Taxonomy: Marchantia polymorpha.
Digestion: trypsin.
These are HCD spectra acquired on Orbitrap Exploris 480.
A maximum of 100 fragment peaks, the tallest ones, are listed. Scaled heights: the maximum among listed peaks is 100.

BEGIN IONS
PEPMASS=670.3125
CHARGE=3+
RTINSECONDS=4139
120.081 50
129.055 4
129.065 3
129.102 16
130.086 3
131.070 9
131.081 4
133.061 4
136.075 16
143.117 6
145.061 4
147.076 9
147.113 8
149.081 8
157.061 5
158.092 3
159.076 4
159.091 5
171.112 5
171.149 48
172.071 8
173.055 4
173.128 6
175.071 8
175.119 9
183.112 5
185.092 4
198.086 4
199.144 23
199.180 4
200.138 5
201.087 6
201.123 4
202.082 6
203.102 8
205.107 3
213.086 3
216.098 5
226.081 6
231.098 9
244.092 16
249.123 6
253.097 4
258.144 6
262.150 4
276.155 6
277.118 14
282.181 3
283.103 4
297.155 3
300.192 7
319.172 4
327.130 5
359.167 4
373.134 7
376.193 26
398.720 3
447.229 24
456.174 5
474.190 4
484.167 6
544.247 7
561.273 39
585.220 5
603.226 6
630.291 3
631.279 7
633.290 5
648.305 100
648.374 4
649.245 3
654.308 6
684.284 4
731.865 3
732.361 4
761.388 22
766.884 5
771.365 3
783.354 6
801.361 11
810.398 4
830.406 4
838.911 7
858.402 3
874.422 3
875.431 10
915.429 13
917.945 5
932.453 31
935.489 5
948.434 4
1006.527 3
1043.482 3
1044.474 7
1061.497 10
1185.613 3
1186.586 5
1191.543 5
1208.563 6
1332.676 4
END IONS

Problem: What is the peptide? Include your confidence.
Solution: VVTEN[Deamidated]GAEFEGNLSNAGGSR (95%)

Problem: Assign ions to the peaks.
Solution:
  120.081 immonium F
  129.065 int GA
  145.061 int GS
  158.092 y1-NH3
  171.149 a2
  172.071 int GN
  173.055 int N[Deamidated]G
  173.128 int VT-CO
  175.119 y1
  183.112 int VT-H2O
  199.144 b2
  201.087 int AE
  201.123 int VT
  202.082 int SN
  203.102 int TE-CO
  213.086 int TE-H2O
  231.098 int TE
  244.092 int N[Deamidated]GA
  249.123 int EF-CO
  262.150 y2
  277.118 int EF
  282.181 b3-H2O
  300.192 b3
  319.172 y3
  359.167 y4-NH3
  373.134 int EN[Deamidated]GA
  376.193 y4
  447.229 y5
  544.247 y6-NH3
  561.273 y6
  630.291 y7-H2O
  631.279 y7-NH3
  648.305 y7
  654.308 b7-H2O
  761.388 y8
  783.354 b8-H2O
  801.361 b8
  858.402 y9-NH3
  875.431 y9
  915.429 y10-NH3
  932.453 y10
  948.434 b9
  1043.482 y11-H2O
  1044.474 y11-NH3
  1061.497 y11
  1191.543 y12-NH3
  1208.563 y12

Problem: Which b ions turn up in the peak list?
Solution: b2, b3, b8 and b9.

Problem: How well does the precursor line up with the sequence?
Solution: The theoretical value, m/z 670.3117, yields a relative error of +1.1 ppm.

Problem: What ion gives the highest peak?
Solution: The ion y7 gives the peak at m/z 648.305; it corresponds to the last 7 residues (SNAGGSR), charge 1+.

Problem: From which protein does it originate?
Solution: RING-CH-type domain-containing protein (AXG93_2958s1240, A0A176VFM1), residues 100 to 119; it is shared, with other genes numbering 1.